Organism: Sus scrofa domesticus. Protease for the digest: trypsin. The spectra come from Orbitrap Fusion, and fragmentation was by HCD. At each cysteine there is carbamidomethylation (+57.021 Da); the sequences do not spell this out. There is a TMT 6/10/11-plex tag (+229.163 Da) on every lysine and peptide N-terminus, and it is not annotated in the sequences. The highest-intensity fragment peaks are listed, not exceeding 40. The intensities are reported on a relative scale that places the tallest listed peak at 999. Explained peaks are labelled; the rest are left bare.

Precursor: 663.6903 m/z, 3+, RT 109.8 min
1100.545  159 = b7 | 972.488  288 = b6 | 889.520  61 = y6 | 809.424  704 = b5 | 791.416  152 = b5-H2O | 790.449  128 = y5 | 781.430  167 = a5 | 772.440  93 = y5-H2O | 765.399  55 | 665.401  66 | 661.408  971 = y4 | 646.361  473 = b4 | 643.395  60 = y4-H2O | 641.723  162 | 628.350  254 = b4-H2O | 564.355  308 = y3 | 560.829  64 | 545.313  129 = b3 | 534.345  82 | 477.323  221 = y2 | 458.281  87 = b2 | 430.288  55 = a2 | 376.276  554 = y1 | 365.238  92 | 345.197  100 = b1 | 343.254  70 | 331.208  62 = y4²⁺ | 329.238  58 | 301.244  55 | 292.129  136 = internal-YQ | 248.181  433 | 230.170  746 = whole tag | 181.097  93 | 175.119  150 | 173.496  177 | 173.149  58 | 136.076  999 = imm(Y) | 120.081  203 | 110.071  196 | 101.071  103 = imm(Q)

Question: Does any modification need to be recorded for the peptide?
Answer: The answer is no.

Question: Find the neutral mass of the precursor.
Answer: Mass (neutral) 1988.049 Da, computed as (m/z − 1.00728) × 3.

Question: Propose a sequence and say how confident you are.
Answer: DLSTYYQVEPSTK
Conf.: high, 99%